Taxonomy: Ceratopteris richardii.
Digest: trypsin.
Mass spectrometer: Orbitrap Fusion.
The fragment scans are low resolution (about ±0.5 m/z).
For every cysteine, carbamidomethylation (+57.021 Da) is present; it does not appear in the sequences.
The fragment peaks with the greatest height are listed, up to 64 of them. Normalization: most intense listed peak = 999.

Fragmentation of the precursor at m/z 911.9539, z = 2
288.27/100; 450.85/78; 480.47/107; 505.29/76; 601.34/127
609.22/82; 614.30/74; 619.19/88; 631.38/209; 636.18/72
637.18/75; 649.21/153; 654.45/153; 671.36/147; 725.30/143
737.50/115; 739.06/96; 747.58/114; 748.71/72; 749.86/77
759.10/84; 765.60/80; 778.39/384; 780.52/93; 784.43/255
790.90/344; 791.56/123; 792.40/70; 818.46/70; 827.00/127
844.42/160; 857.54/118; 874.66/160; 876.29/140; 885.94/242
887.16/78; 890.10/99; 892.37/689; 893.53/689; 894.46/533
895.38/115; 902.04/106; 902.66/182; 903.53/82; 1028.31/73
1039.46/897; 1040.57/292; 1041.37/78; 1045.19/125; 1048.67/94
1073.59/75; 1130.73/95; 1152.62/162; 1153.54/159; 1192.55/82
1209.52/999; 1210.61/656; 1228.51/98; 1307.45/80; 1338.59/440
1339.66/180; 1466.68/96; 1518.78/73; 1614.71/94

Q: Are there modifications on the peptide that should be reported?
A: None.

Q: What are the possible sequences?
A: IENQEGLFNFDDILR 99%

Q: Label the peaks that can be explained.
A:
m/z 288.27: y2
m/z 631.38: y5
m/z 654.45: b6-NH3
m/z 671.36: b6
m/z 778.39: y6
m/z 784.43: b7
m/z 790.90: y13++
m/z 892.37: y7
m/z 1028.31: b9-NH3
m/z 1039.46: y8
m/z 1040.57: y8 isotope
m/z 1152.62: y9
m/z 1192.55: b10
m/z 1209.52: y10
m/z 1210.61: y10 isotope
m/z 1307.45: b11
m/z 1338.59: y11
m/z 1339.66: y11 isotope
m/z 1466.68: y12
m/z 1518.78: b13-NH3

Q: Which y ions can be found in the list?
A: y2, y5, y6, y7, y8, y9, y10, y11, y12 and y13.

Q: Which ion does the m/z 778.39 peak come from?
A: The identity of the m/z 778.39 peak is y6: the last 6 residues (FDDILR), charge 1+.

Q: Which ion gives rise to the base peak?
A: m/z: 1209.52 | Ion: y10 | Description: the last 10 residues (GLFNFDDILR), charge 1+